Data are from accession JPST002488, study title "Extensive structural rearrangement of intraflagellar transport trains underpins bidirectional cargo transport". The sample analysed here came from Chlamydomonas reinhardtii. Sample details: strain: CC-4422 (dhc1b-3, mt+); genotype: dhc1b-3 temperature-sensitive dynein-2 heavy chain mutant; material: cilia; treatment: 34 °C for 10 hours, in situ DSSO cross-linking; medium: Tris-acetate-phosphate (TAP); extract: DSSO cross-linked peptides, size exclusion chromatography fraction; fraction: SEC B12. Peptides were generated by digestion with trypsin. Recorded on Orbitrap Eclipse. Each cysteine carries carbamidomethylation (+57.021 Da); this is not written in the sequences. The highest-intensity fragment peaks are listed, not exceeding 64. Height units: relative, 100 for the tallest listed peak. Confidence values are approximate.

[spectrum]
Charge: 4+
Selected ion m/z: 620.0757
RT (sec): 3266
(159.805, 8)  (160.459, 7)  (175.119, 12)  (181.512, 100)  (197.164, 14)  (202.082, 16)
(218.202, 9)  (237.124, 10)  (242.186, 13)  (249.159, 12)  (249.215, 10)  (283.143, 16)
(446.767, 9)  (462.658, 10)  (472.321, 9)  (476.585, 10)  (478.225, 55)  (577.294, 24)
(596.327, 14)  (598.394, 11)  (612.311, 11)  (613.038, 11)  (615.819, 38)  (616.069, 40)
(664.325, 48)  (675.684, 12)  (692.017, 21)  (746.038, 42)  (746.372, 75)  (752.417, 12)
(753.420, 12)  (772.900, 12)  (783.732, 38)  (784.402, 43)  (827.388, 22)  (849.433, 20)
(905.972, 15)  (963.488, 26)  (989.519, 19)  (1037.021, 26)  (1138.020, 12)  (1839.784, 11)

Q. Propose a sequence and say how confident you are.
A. KLYFDLNDRPLKFYSVSSER, probability 0.99

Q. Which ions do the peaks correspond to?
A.
| m/z | ion |
|---|---|
| 175.12 | y1 |
| 242.19 | b2 |
| 478.23 | y4 |
| 577.29 | y5 |
| 615.82 | precursor-NH3++++ |
| 616.07 | precursor-NH3++++ 13C |
| 664.33 | y6 |
| 746.04 | y18+++ |
| 746.37 | y18+++ 13C |
| 752.42 | b12++ |
| 783.73 | y19+++ |
| 827.39 | y7 |
| 849.43 | y14++ |
| 905.97 | y15++ |
| 963.49 | y16++ |
| 1037.02 | y17++ |

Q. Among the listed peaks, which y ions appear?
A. y1, y4, y5, y6, y7, y14, y15, y16, y17, y18 and y19.

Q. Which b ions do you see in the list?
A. b2 and b12.

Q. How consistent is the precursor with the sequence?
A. The expected m/z is 620.0760, making the error -0.6 ppm.